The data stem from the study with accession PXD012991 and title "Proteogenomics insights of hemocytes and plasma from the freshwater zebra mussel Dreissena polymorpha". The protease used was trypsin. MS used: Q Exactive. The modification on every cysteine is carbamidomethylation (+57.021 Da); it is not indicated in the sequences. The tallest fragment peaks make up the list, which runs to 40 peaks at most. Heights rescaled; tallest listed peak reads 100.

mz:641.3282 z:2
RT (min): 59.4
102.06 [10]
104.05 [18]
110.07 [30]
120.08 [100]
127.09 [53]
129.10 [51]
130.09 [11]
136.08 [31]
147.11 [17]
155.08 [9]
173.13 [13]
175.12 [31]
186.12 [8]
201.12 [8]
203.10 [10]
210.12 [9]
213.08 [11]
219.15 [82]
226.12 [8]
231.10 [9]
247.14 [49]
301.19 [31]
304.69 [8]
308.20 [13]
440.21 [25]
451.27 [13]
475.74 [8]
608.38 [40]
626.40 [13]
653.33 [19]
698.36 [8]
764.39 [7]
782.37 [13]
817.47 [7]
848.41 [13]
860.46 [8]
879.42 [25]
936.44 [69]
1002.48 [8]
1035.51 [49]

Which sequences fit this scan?
1. FVVGPESDLYR (prob. 0.99)

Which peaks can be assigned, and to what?
175.12: y1 | 451.27: y3 | 653.33: y5 | 782.37: y6 | 879.42: y7 | 440.21: y7²⁺ | 936.44: y8 | 1035.51: y9 | 247.14: b2 | 219.15: a2 | 127.09: internal GP-CO | 155.08: internal GP | 102.06: imm. E | 120.08: imm. F | 136.08: imm. Y

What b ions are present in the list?
b2.

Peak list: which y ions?
y1, y3, y5, y6, y7, y8 and y9.

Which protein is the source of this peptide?
Fibrinogen C-terminal domain-containing protein (DPMN_084409, A0A9D3YBR1), residues 255 to 265 (other genes whose proteins hold it: 7).

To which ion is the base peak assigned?
That peak, m/z 120.08, is imm. F: the immonium ion of phenylalanine.